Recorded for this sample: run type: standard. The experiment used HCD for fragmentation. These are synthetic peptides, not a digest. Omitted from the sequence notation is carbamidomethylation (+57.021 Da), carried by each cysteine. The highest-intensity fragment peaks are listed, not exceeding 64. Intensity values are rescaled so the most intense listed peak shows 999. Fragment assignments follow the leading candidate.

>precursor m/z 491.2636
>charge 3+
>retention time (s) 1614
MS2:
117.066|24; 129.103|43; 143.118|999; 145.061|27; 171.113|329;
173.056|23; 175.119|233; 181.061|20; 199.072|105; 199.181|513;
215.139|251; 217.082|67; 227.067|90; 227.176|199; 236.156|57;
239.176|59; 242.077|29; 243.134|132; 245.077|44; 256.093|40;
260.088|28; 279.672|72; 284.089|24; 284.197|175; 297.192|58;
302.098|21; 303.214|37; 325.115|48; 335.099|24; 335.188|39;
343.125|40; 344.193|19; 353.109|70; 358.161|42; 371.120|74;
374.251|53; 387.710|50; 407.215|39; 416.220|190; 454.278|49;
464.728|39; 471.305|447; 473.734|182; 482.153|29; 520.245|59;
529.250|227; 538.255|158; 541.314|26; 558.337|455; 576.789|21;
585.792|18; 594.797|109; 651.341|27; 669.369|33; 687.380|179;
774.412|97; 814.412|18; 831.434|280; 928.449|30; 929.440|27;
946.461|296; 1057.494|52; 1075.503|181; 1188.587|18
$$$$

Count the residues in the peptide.
14 residues in total.

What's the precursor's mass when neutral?
Taking the proton mass 1.00728 off the m/z and then multiplying by 3 gives 1470.769 Da.

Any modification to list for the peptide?
Negative.

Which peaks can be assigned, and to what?
175.12 (y1 +R), 303.21 (y2 +K), 374.25 (y3 +A), 471.31 (y4 +P), 236.16 (y4(2+)), 558.34 (y5 +S), 279.67 (y5(2+)), 687.38 (y6 +E), 344.19 (y6(2+)), 774.41 (y7 +S), 387.71 (y7(2+)), 831.43 (y8 +G), 416.22 (y8(2+)), 946.46 (y9 +D), 473.73 (y9(2+)), 1075.50 (y10 +E), 538.26 (y10(2+)), 1188.59 (y11 +L), 594.80 (y11(2+)), 651.34 (y12(2+) +L), 171.11 (b2 +GI), 284.20 (b3 +L), 454.28 (y4-17), 541.31 (y5-17), 669.37 (y6-18), 335.19 (y6-18(2+)), 814.41 (y8-17), 407.22 (y8-18(2+)), 928.45 (y9-18), 929.44 (y9-17), 464.73 (y9-18(2+)), 1057.49 (y10-18), 529.25 (y10-18(2+)), 585.79 (y11-18(2+)), 143.12 (a2), 117.07 (int GS-28), 145.06 (int GS), 173.06 (int DG), 199.07 (int SE-18), 199.18 (int IL-28), 215.14 (int LE-28), 217.08 (int SE), 227.07 (int ED-18), 227.18 (int IL), 242.08 (int DGS-18), 243.13 (int LE), 245.08 (int ED), 260.09 (int DGS), 284.09 (int EDG-18), 297.19 (int PAK), 302.10 (int EDG), 358.16 (int LED)

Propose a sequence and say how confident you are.
GILLEDGSESPAKR (near certain)

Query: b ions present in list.
b2 and b3.

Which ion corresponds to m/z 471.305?
The annotation at m/z 471.305 is y4, which stands for the last 4 residues (PAKR), charge 1+.

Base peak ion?
It is a2 at m/z 143.118: the first 2 residues (GI), charge 1+, minus CO.

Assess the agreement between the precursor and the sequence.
+0.8 ppm, based on a calculated m/z of 491.2632.